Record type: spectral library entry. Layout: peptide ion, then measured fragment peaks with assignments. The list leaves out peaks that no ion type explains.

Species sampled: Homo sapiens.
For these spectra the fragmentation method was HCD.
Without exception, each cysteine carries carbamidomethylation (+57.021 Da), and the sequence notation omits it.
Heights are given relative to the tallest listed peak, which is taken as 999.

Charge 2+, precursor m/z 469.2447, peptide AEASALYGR
131.083 40 int AS-CO
136.077 38 immonium Y
158.094 28 y1-NH3
159.078 55 int AS
173.094 587 a2
175.121 66 y1
183.079 23 b2-H2O
201.089 589 b2
212.106 58 int ASA-H2O
215.117 27 y2-NH3
230.116 23 int ASA
232.143 109 y2
272.127 83 b3
272.163 22 int SAL
341.150 62 b4-H2O
343.202 14 int ASAL
378.181 66 y3-NH3
395.209 249 y3
491.267 16 y4-NH3
508.294 263 y4
579.331 274 y5
648.353 21 y6-H2O
666.365 554 y6
719.394 50 y7-H2O
737.403 999 y7
848.438 42 y8-H2O
866.448 31 y8
Confidence: 99%

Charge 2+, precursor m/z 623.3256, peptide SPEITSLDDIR
157.098 300 a2
157.108 22 y1-H2O
175.120 134 y1
185.094 355 b2
197.130 31 int IT-H2O
199.109 48 int PE-CO
215.141 56 int IT
227.104 198 int PE
243.134 36 int EI
271.180 43 y2-NH3
288.205 687 y2
296.126 51 b3-H2O
314.137 742 b3
399.227 152 a4
403.235 129 y3
427.222 180 b4
518.260 112 y4
579.804 140 y10++
631.345 62 y5
718.378 441 y6
819.426 999 y7
932.511 482 y8
1043.547 66 y9-H2O
1061.550 350 y9
Confidence: 99%

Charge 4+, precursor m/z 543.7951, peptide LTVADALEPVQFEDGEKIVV
120.082 20 immonium F
185.130 21 int AL
187.073 22 int AD
187.145 75 a2
197.130 78 b2-H2O
215.140 73 b2
243.135 28 int LE
258.109 41 int ADA
286.141 37 int VAD
296.198 41 b3-H2O
300.158 23 int DAL
322.703 109 y6++
325.189 61 int PVQ
357.180 22 int VADA
371.194 21 int ADAL
380.216 11 y7++
385.245 22 b4
444.738 34 y8++
482.263 27 b5-H2O
500.275 26 b5
518.273 164 y9++
553.301 148 b6-H2O
571.312 110 b6
573.301 66 y10-H2O++
573.792 165 y10-NH3++
582.302 393 y10++
631.837 184 y11++
644.401 100 y6
666.383 56 b7-H2O
671.849 90 y12-NH3++
680.364 999 y12++
684.395 48 b7
716.329 52 int PVQFED
735.881 98 y13-H2O++
744.884 141 y13++
745.386 148 y13++ isotope
795.434 38 b8-H2O
801.430 60 y14++
813.435 25 b8
836.947 39 y15++
894.461 55 y16++
929.977 76 y17++
Confidence: 99%